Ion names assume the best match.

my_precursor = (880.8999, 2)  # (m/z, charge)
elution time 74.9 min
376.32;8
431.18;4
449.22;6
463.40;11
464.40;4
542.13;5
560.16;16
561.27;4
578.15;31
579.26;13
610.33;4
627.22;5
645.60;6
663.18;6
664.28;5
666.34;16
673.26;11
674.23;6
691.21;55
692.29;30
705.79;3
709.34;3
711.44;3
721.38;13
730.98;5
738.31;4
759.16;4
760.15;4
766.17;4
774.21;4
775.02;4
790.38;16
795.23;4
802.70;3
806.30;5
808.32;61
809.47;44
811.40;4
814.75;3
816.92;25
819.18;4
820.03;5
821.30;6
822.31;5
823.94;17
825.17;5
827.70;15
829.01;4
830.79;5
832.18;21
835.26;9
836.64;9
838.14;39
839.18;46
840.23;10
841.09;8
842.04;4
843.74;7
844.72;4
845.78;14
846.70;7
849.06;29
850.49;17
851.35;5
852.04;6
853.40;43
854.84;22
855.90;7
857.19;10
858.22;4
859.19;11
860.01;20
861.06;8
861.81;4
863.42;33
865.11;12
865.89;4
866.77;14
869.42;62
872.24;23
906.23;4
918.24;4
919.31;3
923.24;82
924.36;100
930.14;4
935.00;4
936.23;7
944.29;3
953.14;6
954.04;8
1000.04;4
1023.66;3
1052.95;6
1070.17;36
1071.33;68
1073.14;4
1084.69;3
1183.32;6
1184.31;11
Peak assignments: y1 +K[TMT6plex] = 376.32, y2 +S = 463.40, y3 +M[Oxidation] = 610.33, y4 +T = 711.44, y5 +P = 808.32, y6 +D = 923.24, y7 +F = 1070.17, b5 = 578.15, b6 +I = 691.21, b7 +F = 838.14, b8 +D = 953.14, y5-18 = 790.38, y10-18^2 = 721.38, b5-18 = 560.16, b6-18 = 673.26, y2+i = 464.40, b5-18+i = 561.27, b5+i = 579.26, b6+i = 692.29
Interpretation: [Acetyl]-SGDEM[Oxidation]IFDPTM[Oxidation]SK[TMT6plex]
P(correct): 99%
Modifications: acetylation on the N-terminus, oxidation on M5, oxidation on M11 and a TMT 6/10/11-plex tag on K13
Formula: C71[13C]4H118N15[15N]O28S2
Calculated mass: 1759.7847 Da
Precursor mass error: +0.3 ppm
Intensity explained: 31%
Backbone bonds with an ion: 8 of 12
Protein: Eukaryotic translation initiation factor 2 subunit 2 (EIF2S2, P20042)
Protein positions: 2-14
Protein's organism: Homo sapiens
Precursor neutral mass: 1759.785 Da
Stretches of unproven order: S1-M5

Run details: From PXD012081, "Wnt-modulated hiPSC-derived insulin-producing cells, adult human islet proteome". Taxonomy: Homo sapiens. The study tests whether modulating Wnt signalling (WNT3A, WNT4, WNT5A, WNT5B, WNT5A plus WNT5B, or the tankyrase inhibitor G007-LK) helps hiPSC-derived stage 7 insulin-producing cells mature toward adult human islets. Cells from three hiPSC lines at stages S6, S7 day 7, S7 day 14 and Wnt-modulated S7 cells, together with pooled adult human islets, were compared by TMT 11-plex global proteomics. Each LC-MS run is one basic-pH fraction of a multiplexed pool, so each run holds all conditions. Recorded for this sample: run type: fraction series; material: hiPSC-derived pancreatic endocrine cells and adult pancreatic islets (mixed in TMT pool); extract: basic pH reversed-phase peptide fraction. Proteins were proteolysed with trypsin. Data were collected with CID fragmentation on Orbitrap Fusion. The fragment scans are low resolution (about ±0.5 m/z).